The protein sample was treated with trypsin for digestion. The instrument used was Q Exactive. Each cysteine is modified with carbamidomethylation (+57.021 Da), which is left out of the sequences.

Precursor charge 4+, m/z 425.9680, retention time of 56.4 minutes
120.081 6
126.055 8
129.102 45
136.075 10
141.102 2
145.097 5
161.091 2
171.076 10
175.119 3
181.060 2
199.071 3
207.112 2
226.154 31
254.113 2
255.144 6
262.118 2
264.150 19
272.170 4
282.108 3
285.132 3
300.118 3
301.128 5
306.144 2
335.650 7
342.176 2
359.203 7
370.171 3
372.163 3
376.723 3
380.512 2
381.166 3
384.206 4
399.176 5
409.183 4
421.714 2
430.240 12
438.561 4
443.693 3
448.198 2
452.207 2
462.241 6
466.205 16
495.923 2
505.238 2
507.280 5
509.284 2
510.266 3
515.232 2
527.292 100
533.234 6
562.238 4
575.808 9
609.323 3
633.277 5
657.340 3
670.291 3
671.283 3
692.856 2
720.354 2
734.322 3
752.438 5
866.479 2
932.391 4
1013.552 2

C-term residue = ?
It is arginine (R).

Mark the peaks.
120.081 imm(F), 136.075 imm(Y), 175.119 y1, 199.071 b2-NH3, 207.112 y4-NH3^2+, 226.154 int. PK, 255.144 y2-NH3, 262.118 int. FN, 264.150 y5^2+, 272.170 y2, 285.132 int. HF, 300.118 b3-NH3, 301.128 int. YH, 335.650 b6-H2O^2+, 342.176 y3-NH3, 359.203 y3, 370.171 b4-H2O, 372.163 int. AYH, 376.723 y7^2+, 384.206 y10^3+, 399.176 int. HFN, 409.183 b7-H2O^2+, 421.714 parent-NH3^4+, 430.240 y4, 438.561 y11^3+, 448.198 int. YHF, 462.241 y12^3+, 466.205 b8-H2O^2+, 495.923 y13^3+, 507.280 y9^2+, 509.284 y5-H2O, 510.266 y5-NH3, 527.292 y5, 533.234 b5-H2O, 562.238 int. YHFN, 575.808 y10^2+, 657.340 y11^2+, 670.291 b6-H2O, 671.283 b6-NH3, 692.856 y12^2+, 752.438 y7, 866.479 y8, 932.391 b8-NH3, 1013.552 y9

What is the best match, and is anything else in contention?
QSTAYHFNPKPASPR
Certainty: confident, 99%
Not ruled out: nothing close

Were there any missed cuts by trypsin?
No missed cleavages.

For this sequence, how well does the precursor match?
Since the calculated m/z is 425.9680, the error works out to -0.1 ppm.

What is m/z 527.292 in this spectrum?
The ion y5 gives the peak at m/z 527.292; it corresponds to the last 5 residues (PASPR), charge 1+.

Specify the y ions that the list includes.
y1, y2, y3, y4, y5, y7, y8, y9, y10, y11, y12 and y13.